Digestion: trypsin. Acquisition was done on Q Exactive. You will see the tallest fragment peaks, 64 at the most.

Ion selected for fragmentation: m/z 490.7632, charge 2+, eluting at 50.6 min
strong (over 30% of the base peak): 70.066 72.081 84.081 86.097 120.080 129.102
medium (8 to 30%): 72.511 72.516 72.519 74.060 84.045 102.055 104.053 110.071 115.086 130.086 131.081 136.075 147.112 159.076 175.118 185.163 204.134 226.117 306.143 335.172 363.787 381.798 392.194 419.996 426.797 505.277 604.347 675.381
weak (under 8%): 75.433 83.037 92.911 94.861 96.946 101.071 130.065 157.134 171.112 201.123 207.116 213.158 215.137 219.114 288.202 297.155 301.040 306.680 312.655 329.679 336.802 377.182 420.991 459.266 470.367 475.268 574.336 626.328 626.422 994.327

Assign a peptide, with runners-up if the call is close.
TGFAVIGMGK (99%)

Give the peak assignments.
y1 = 147.112, y2 = 204.134, y3 = 335.172, y4 = 392.194, y5 = 505.277, y6 = 604.347, y7 = 675.381, b2 = 159.076, b3 = 306.143, b4 = 377.182, y1-H2O = 129.102, y1-NH3 = 130.086, y7-NH3²⁺ = 329.679, a1 = 74.060, a2 = 131.081, int. AV = 171.112, int. VI-CO = 185.163, int. VI = 213.158, int. FA = 219.114, imm(V) = 72.081, imm(K-NH3) = 84.081, imm(L/I) = 86.097, imm(M) = 104.053, imm(F) = 120.080